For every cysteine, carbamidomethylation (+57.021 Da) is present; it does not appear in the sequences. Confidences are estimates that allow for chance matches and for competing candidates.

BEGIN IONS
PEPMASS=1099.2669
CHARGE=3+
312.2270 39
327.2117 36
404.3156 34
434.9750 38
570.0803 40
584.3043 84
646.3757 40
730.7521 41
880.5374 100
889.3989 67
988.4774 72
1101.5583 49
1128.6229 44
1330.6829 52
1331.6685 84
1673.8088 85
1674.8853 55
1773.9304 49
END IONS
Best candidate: AVRPLTEIKSVESIVTELQTIVSSMPNPEK - good, 90%
Calculated monoisotopic mass: 3294.7745 Da | Error: +1.3 ppm | Matched intensity: 54% | Cleavages seen: 8 of 29 | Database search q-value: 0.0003 | Source protein: Muconolactone isomerase domain-containing protein (NVIE_002010, A0A060HC98) | Position in protein: 109-138 | Protein's organism: Nitrososphaera viennensis | Measured neutral mass: 3294.779 Da
Interpreted peaks: b3 = 327.2117, y5 = 584.3043, b8 = 880.5374, y8 = 889.3989, y9 = 988.4774, y10 = 1101.5583, y12 = 1330.6829, y15 = 1673.8088

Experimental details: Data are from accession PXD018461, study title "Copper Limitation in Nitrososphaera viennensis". The sample originates from Nitrososphaera viennensis EN76. The sample: strain: EN76; material: cells; treatment: copper limitation (TETA chelator); time: 13 days; extract: TRIzol protein extract. The sample was digested using trypsin. The peptides were measured on Q Exactive Plus. The peak lists were processed by MaxQuant, which moves fragments of known charge to their 1+ m/z.